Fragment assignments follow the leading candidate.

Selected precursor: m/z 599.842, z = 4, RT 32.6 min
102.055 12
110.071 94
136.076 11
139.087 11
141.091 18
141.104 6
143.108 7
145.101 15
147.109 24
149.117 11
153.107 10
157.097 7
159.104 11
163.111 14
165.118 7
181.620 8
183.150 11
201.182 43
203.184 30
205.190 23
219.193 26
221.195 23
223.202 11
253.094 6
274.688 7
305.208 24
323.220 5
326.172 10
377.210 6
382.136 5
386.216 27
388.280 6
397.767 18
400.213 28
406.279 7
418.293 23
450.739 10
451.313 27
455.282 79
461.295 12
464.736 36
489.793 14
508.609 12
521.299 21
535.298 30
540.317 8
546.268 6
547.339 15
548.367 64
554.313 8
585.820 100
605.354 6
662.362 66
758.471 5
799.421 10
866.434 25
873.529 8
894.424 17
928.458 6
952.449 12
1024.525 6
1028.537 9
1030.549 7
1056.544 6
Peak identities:
  451.31 y1 +K[iTRAQ8plex]
  548.37 y2 +P
  274.69 y2++
  873.53 y5 +PLD
  418.29 b1 +[iTRAQ8plex]-L
  547.34 b2 +E
  662.36 b3 +D
  799.42 b4 +H
  400.21 b4++
  928.46 b5 +E
  464.74 b5++
  546.27 b6++ +Y
  508.61 b7+++ +K[iTRAQ8plex]
  758.47 y4-H2O
  326.17 int PLD
  382.14 int EDH
  102.06 Imm-E
  110.07 Imm-H
  136.08 Imm-Y
  305.21 tag ion
Sequences that fit:
- [iTRAQ8plex]-LEDHEYK[iTRAQ8plex]PLDPK[iTRAQ8plex] - 0.99
PTMs: an iTRAQ 8-plex tag on the N-terminus, an iTRAQ 8-plex tag on K7 and an iTRAQ 8-plex tag on K12; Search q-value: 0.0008; Observed mass: 2395.339 Da

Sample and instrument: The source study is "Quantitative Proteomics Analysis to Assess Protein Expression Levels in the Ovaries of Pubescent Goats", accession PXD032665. In terms of species, the sample is from Capra hircus. Cleaved with trypsin. The data come from Q Exactive HF.